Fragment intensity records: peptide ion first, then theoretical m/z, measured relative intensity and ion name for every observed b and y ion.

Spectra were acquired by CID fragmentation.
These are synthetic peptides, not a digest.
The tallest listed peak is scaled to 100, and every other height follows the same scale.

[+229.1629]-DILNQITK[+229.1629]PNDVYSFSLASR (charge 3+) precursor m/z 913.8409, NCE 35
345.1971; 15% (b1)
446.2722; 1% (y4)
458.2812; 11% (b2)
533.3042; 3% (y5)
571.3653; 12% (b3)
572.7853; 4% (y10++)
680.3726; 5% (y6)
685.4082; 14% (b4)
692.9318; 59% (b8++)
741.4583; 1% (b9++)
767.4046; 8% (y7)
798.4797; 4% (b10++)
813.4668; 19% (b5)
855.9932; 100% (b11++)
856.9621; 42% (y13++)
905.5273; 3% (b12++)
907.4859; 3% (y14++)
926.5508; 10% (b6)
930.4680; 10% (y8)
964.0280; 10% (y15++)
987.0590; 10% (b13++)
1027.5985; 11% (b7)
1029.5364; 58% (y9)
1030.5751; 40% (b14++)
1085.0787; 17% (y17++)
1104.1093; 1% (b15++)
1141.6207; 18% (y18++)
1144.5634; 5% (y10)
1147.6252; 8% (b16++)
1198.1627; 16% (y19++)
1204.1674; 2% (b17++)
1239.6859; 6% (b18++)
1258.6062; 3% (y11)
1283.2019; 9% (b19++)
1355.6591; 61% (y12)
1384.8564; 4% (b8)
1712.9169; 2% (y13)
1813.9646; 2% (y14)

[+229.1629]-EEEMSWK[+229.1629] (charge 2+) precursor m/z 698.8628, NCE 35
359.2128; 41% (b1)
376.2757; 64% (y1)
488.2554; 60% (b2)
562.3550; 64% (y2)
617.2980; 90% (b3)
649.3871; 87% (y3)
748.3385; 51% (b4)
780.4276; 100% (y4)
835.3705; 60% (b5)
909.4702; 72% (y5)
1021.4498; 29% (b6)
1038.5127; 67% (y6)

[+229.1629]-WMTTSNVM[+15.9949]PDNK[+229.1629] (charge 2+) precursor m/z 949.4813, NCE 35
376.2757; 10% (y1)
416.2495; 18% (b1)
490.3187; 100% (y2)
547.2900; 17% (b2)
605.3456; 5% (y3)
648.3377; 11% (b3)
702.3984; 87% (y4)
749.3854; 13% (b4)
836.4174; 15% (b5)
849.4338; 18% (y5)
950.4603; 2% (b6)
1049.5287; 50% (b7)
1062.5452; 6% (y7)
1149.5771; 8% (y8)
1196.5641; 47% (b8)
1250.6249; 9% (y9)
1351.6725; 10% (y10)
1408.6438; 45% (b10)
1482.7130; 8% (y11)
1522.6868; 4% (b11)

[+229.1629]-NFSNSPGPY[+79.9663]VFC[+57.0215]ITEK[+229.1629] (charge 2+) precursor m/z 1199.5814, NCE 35
344.2131; 7% (b1)
376.2757; 28% (y1)
491.2816; 23% (b2)
505.3183; 15% (y2)
578.3136; 22% (b3)
606.3660; 30% (y3)
684.8273; 1% (y8++)
692.3565; 70% (b4)
719.4501; 28% (y4)
733.3536; 46% (y9++)
761.8644; 42% (y10++)
779.3885; 100% (b5)
810.3907; 5% (y11++)
876.4413; 53% (b6)
879.4807; 26% (y5)
933.4628; 22% (b7)
954.4442; 6% (y14++)
1026.5492; 24% (y6)
1027.9784; 26% (y15++)
1030.5155; 3% (b8)
1125.6176; 27% (y7)
1273.5452; 4% (b9)
1368.6472; 8% (y8)
1372.6136; 5% (b10)
1465.7000; 12% (y9)
1519.6820; 10% (b11)
1522.7214; 83% (y10)
1619.7742; 43% (y11)
1679.7126; 5% (b12)
1706.8063; 2% (y12)
1792.7968; 4% (b13)
1820.8491; 3% (y13)
1893.8444; 2% (b14)
1907.8812; 3% (y14)

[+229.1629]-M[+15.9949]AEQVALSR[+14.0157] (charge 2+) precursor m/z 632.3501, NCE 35
189.1346; 12% (y1)
230.6475; 21% (y4++)
276.1666; 5% (y2)
344.2110; 1% (y6++)
377.2056; 28% (b1)
389.2507; 10% (y3)
444.2509; 5% (y8++)
448.2427; 10% (b2)
460.2878; 23% (y4)
559.3562; 15% (y5)
577.2853; 29% (b3)
687.4148; 66% (y6)
705.3439; 24% (b4)
804.4123; 31% (b5)
816.4574; 33% (y7)
875.4494; 43% (b6)
887.4945; 100% (y8)
988.5335; 38% (b7)
1075.5656; 37% (b8)

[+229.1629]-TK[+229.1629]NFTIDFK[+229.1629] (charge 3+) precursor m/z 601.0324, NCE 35
344.7415; 2% (b2++)
376.2757; 10% (y1)
401.7630; 10% (b3++)
475.2972; 16% (b4++)
500.2893; 1% (y6++)
523.3442; 51% (y2)
525.8210; 35% (b5++)
557.3107; 3% (y7++)
582.3631; 29% (b6++)
638.3711; 21% (y3)
639.8765; 100% (b7++)
713.4108; 7% (b8++)
735.9397; 4% (y8++)
751.4551; 14% (y4)
802.5187; 2% (b3)
852.5028; 10% (y5)
949.5871; 1% (b4)
999.5712; 2% (y6)
1050.6348; 2% (b5)
1113.6141; 2% (y7)
1278.7458; 3% (b7)

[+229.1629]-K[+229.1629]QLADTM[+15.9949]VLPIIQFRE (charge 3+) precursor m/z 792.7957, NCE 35
358.2470; 6% (b2++)
414.7890; 9% (b3++)
450.3076; 9% (b4++)
451.2299; 6% (y3)
508.3004; 100% (y8++)
558.3448; 21% (b6++)
579.2885; 6% (y4)
587.4281; 3% (b1)
631.8625; 24% (b7++)
681.3968; 33% (b8++)
681.8762; 27% (y11++)
692.3726; 15% (y5)
737.9388; 42% (b9++)
805.4567; 3% (y6)
843.0072; 6% (b11++)
899.6078; 6% (b4)
902.5094; 97% (y7)
1014.6348; 6% (b5)
1015.5935; 24% (y8)
1114.6619; 12% (y9)
1115.6825; 6% (b6)
1362.7450; 12% (y11)

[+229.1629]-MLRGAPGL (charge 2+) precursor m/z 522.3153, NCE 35
189.1234; 2% (y2)
286.1761; 100% (y3)
344.2123; 25% (b4++)
357.2133; 5% (y4)
361.2107; 16% (b1)
379.7309; 53% (b5++)
414.2347; 4% (y5)
428.2572; 16% (b6++)
456.7680; 40% (b7++)
474.2948; 14% (b2)
570.3358; 9% (y6)
630.3959; 12% (b3)
683.4199; 26% (y7)
687.4174; 5% (b4)
758.4545; 26% (b5)
912.5287; 4% (b7)

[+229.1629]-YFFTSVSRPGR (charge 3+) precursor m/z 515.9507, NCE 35
175.1190; 16% (y1)
232.1404; 4% (y2)
243.1508; 3% (y4++)
286.6668; 10% (y5++)
329.1932; 87% (y3)
336.2010; 14% (y6++)
379.7170; 21% (y7++)
393.2336; 30% (b1)
430.2408; 20% (y8++)
485.2943; 9% (y4)
503.7751; 33% (y9++)
540.3019; 79% (b2)
572.3263; 24% (y5)
577.3093; 64% (y10++)
609.3295; 83% (b8++)
657.8558; 3% (b9++)
671.3947; 9% (y6)
686.3666; 100% (b10++)
687.3704; 87% (b3)
758.4268; 9% (y7)
788.4180; 31% (b4)
859.4744; 6% (y8)
875.4501; 31% (b5)
974.5185; 7% (b6)
1006.5428; 1% (y9)
1061.5505; 6% (b7)

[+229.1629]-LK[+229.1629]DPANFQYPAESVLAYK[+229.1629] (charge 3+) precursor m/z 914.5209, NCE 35
343.2543; 3% (b1)
376.2757; 18% (y1)
456.7996; 1% (b4++)
539.3391; 39% (y2)
603.8502; 8% (y9++)
610.3762; 44% (y3)
622.8738; 10% (b7++)
685.3819; 6% (y10++)
700.5121; 4% (b2)
723.4603; 58% (y4)
749.4112; 1% (y11++)
768.4348; 100% (b9++)
815.5391; 29% (b3)
816.9611; 11% (b10++)
822.5287; 13% (y5)
852.4797; 13% (b11++)
879.9669; 3% (y13++)
909.5607; 3% (y6)
917.0010; 5% (b12++)
960.5170; 20% (b13++)
983.6290; 4% (b5)
1010.0512; 14% (b14++)
1021.5253; 3% (y16++)
1038.6033; 10% (y7)
1066.5933; 46% (b15++)
1097.6719; 5% (b6)
1102.1118; 18% (b16++)
1109.6404; 8% (y8)
1183.6434; 11% (b17++)
1200.1542; 3% (y17++)
1206.6931; 77% (y9)
1244.7404; 5% (b7)
1369.7565; 14% (y10)
1372.7990; 13% (b8)
1497.8151; 3% (y11)
1535.8622; 22% (b9)
1927.0162; 10% (y15)

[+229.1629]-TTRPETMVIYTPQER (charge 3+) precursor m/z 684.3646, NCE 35
265.1401; 2% (y4++)
294.6870; 11% (b3++)
304.1616; 4% (y2)
331.2179; 7% (b1)
343.2133; 7% (b4++)
397.1956; 4% (y6++)
407.7346; 37% (b5++)
432.2201; 9% (y3)
458.2585; 13% (b6++)
503.2718; 2% (y8++)
523.7787; 59% (b7++)
529.2729; 59% (y4)
568.7921; 7% (y9++)
573.3129; 96% (b8++)
588.3667; 11% (b3)
619.3159; 9% (y10++)
629.8550; 76% (b9++)
630.3206; 100% (y5)
711.3867; 89% (b10++)
732.3636; 22% (y12++)
761.9105; 85% (b11++)
793.3839; 100% (y6)
810.4141; 9% (y13++)
814.4620; 4% (b5)
860.9380; 22% (y14++)
874.4661; 24% (b13++)
906.4680; 70% (y7)
915.5097; 2% (b6)
938.9874; 50% (b14++)
1005.5364; 26% (y8)
1046.5502; 9% (b7)
1136.5769; 11% (y9)
1145.6187; 17% (b8)
1237.6245; 13% (y10)
1258.7026; 9% (b9)
1421.7660; 4% (b10)
1463.7198; 11% (y12)
1522.8137; 9% (b11)

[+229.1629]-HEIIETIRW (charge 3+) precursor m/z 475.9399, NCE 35
184.1182; 1% (b1++)
205.0972; 6% (y1)
248.6395; 13% (b2++)
288.1686; 6% (y4++)
305.1815; 78% (b3++)
352.6899; 4% (y5++)
361.1983; 66% (y2)
367.2291; 18% (b1)
409.2320; 32% (y6++)
426.2448; 79% (b5++)
465.7740; 2% (y7++)
496.2717; 37% (b2)
530.2953; 1% (y8++)
575.3300; 67% (y4)
609.3558; 100% (b3)
611.3613; 28% (b8++)
704.3726; 97% (y5)
722.4398; 17% (b4)
817.4567; 41% (y6)
851.4824; 2% (b5)

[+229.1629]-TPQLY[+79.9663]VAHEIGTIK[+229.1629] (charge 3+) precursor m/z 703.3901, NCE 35
331.2179; 11% (b1)
376.2757; 45% (y1)
428.2707; 1% (b2)
489.3598; 21% (y2)
513.8109; 22% (y7++)
549.3295; 5% (y8++)
556.3292; 7% (b3)
590.4075; 24% (y3)
598.8636; 2% (y9++)
610.3073; 49% (b8++)
647.4290; 100% (y4)
669.4133; 10% (b4)
674.8286; 79% (b9++)
720.3785; 3% (y10++)
731.3707; 64% (b10++)
759.8814; 18% (b11++)
760.5130; 90% (y5)
776.9205; 3% (y11++)
810.4052; 5% (b12++)
840.9498; 4% (y12++)
866.9473; 4% (b13++)
889.5556; 62% (y6)
912.4429; 10% (b5)
1011.5114; 12% (b6)
1026.6145; 8% (y7)
1082.5485; 41% (b7)
1097.6516; 4% (y8)
1219.6074; 6% (b8)